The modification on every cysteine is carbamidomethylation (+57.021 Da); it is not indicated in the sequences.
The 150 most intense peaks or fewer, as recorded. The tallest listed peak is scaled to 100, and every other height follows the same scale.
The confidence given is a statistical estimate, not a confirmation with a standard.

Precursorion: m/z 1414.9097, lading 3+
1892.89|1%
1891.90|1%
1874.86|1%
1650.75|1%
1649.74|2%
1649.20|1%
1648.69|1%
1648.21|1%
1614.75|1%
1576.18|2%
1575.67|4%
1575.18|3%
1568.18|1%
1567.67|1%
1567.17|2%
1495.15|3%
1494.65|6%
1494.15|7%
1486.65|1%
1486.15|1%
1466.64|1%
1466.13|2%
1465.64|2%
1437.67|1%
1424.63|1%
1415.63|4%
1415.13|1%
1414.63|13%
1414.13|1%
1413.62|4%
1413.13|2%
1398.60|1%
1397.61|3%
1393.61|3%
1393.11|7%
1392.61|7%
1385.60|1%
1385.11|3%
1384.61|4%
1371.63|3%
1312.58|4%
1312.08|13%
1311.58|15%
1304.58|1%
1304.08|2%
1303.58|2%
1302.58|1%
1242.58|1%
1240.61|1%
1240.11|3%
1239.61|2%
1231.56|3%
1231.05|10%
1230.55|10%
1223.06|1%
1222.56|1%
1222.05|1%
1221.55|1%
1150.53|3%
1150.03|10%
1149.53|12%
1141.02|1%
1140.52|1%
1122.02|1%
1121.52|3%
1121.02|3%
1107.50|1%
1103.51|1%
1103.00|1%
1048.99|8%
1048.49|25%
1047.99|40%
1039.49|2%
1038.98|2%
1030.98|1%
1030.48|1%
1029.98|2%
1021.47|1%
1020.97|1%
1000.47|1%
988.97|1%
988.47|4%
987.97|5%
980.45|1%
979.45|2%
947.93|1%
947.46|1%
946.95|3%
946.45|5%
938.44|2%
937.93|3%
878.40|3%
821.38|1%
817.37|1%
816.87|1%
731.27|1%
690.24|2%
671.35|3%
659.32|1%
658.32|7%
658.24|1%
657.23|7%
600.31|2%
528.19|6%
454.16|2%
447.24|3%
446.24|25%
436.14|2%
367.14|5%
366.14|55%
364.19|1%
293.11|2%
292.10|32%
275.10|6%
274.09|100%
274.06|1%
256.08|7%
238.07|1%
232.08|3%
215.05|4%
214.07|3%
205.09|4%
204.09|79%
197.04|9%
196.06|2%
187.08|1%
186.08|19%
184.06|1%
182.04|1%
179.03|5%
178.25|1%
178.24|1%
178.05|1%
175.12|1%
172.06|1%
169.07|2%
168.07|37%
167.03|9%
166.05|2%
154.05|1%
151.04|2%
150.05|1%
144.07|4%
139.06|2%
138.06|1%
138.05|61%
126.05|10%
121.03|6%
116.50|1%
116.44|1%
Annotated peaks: 446.24 = y4 | 658.32 = y6 +PD | 821.38 = y7 +Y | 878.40 = y8 +G | 979.45 = y9 +T | 1107.50 = y10 +Q | 1221.55 = y11 +N | 364.19 = b3 +TVY | 600.31 = b5 +VH | 671.35 = b6 +A | 138.05 = HexNAc fragment | 144.07 = HexNAc fragment | 168.07 = HexNAc-2H2O | 186.08 = HexNAc-H2O | 204.09 = HexNAc | 274.09 = NeuAc-H2O | 292.10 = NeuAc | 366.14 = HexHexNAc | 528.19 = Hex2HexNAc | 657.23 = HexHexNAcNeuAc | 946.45 = Y0 2+ | 1047.99 = Y1 2+ | 1121.02 = Y1+Fuc 2+ | 1149.53 = Y2 2+ | 1230.55 = Y3 2+ | 1311.58 = Y4 2+ | 1392.61 = Y5 2+ | 1891.90 = Y0 | 139.06 = HexNAc fragment 13C | 169.07 = HexNAc-2H2O 13C | 187.08 = HexNAc-H2O 13C | 205.09 = HexNAc 13C | 275.10 = NeuAc-H2O 13C | 293.11 = NeuAc 13C | 367.14 = HexHexNAc 13C | 447.24 = y4 13C | 658.24 = HexHexNAcNeuAc 13C | 659.32 = y6 13C | 946.95 = Y0 2+ 13C | 947.46 = Y0 2+ 13C2 | 980.45 = y9 13C | 1048.49 = Y1 2+ 13C | 1048.99 = Y1 2+ 13C2 | 1121.52 = Y1+Fuc 2+ 13C | 1122.02 = Y1+Fuc 2+ 13C2 | 1150.03 = Y2 2+ 13C | 1150.53 = Y2 2+ 13C2 | 1222.56 = y11 13C | 1231.05 = Y3 2+ 13C | 1231.56 = Y3 2+ 13C2 | 1312.08 = Y4 2+ 13C | 1312.58 = Y4 2+ 13C2 | 1393.11 = Y5 2+ 13C | 1393.61 = Y5 2+ 13C2 | 1892.89 = Y0 13C
Hits:
  TVYVHAN(+2350.83)QTGYPDPSSR (90%)
Mods: an N-glycan of composition HexNAc4Hex5Fuc1NeuAc2 on N7 | Error: -2.1 ppm | Matched intensity: 76% | Backbone bonds with an ion: 9 of 16 | Taxon: Homo sapiens | Observed mass: 4241.707 Da | Order not shown by the fragments: T1-Y3, V4-H5, P12-D13, P14-R17

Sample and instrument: Organism(s): Homo sapiens. Conditions of this sample: material: intervertebral disc; extract: 4M guanidine hydrochloride extract, tryptic peptides; fraction: high pH reversed-phase fraction 2. Proteins were proteolysed with trypsin. Acquired on Orbitrap Fusion Lumos with HCD.